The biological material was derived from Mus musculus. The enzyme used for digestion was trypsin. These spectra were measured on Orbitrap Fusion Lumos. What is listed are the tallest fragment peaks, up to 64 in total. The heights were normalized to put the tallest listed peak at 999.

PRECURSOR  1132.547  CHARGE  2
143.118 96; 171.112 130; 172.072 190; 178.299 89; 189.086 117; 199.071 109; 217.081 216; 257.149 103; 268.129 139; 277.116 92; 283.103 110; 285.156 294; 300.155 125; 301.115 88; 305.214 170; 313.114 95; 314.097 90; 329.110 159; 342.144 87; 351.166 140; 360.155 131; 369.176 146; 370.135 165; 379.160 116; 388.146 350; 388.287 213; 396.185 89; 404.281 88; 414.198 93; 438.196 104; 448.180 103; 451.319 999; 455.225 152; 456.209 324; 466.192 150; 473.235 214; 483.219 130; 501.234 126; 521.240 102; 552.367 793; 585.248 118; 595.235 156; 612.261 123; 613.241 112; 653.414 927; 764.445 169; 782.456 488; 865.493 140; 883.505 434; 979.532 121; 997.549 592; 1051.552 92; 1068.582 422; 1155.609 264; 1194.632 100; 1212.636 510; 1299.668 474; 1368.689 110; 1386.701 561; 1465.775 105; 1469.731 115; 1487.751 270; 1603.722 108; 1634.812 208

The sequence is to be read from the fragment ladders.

Converting the precursor at m/z 1132.547 (2+) to neutral mass gives 2263.079 Da.

y series read C-terminus first; origin at water plus a proton (19.018):
y1 451.319: +432.301 = K(+304.21)
y2 552.367: +101.048 = T
y3 653.414: +101.047 = T
y4 782.456: +129.042 = E
y5 883.505: +101.049 = T
y6 997.549: +114.044 = N
y7 1068.582: +71.033 = A
y8 1155.609: +87.027 = S
y9 1212.636: +57.027 = G
y10 1299.668: +87.032 = S
y11 1386.701: +87.033 = S
y12 1487.751: +101.050 = T
y13 1634.812: +147.061 = F
From the last y ion to the whole peptide (MH+): 629.27 = a stretch that the mass alone does not identify

The b series is read from the N-terminus and starts from a proton (1.007):
b2 217.081: +216.074 = a mass that would fit C + L/I, or D + T, or E + S
b4 388.146: +171.065 = a mass that would fit G + N
b5 501.234: +113.088 = L/I

Given the precursor mass, the b ion at 501.234 and the y ion at 1634.812 break bonds that are 129.05 apart: E

Partial sequence: (216.074 Da)(171.065 Da)LEFTSSGSANTETTK[TMTpro]. I and L are not distinguished.

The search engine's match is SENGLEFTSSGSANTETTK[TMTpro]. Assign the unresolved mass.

- SE: calculated 216.075, observed 216.074
- NG: calculated 171.064, observed 171.065
Total: 2263.078 Da calculated, 2263.079 Da from the precursor.

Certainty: 0.99
Assigned peaks: 143.118 = internal GL-28 | 171.112 = internal GL | 172.072 = internal NG | 189.086 = a2 | 199.071 = b2-18 | 217.081 = b2 | 277.116 = internal EF | 283.103 = internal ENG-18 | 285.156 = internal NGL | 300.155 = internal GLE | 301.115 = internal ENG | 305.214 = cleaved tag | 313.114 = b3-18 | 314.097 = b3-17 | 370.135 = b4-18 | 388.146 = b4 | 414.198 = internal ENGL | 451.319 = y1 | 473.235 = a5 | 483.219 = b5-18 | 501.234 = b5 | 552.367 = y2 | 612.261 = b6-18 | 613.241 = b6-17 | 653.414 = y3 | 764.445 = y4-18 | 782.456 = y4 | 865.493 = y5-18 | 883.505 = y5 | 979.532 = y6-18 | 997.549 = y6 | 1051.552 = y7-17 | 1068.582 = y7 | 1155.609 = y8 | 1194.632 = y9-18 | 1212.636 = y9 | 1299.668 = y10 | 1368.689 = y11-18 | 1386.701 = y11 | 1469.731 = y12-18 | 1487.751 = y12 | 1634.812 = y13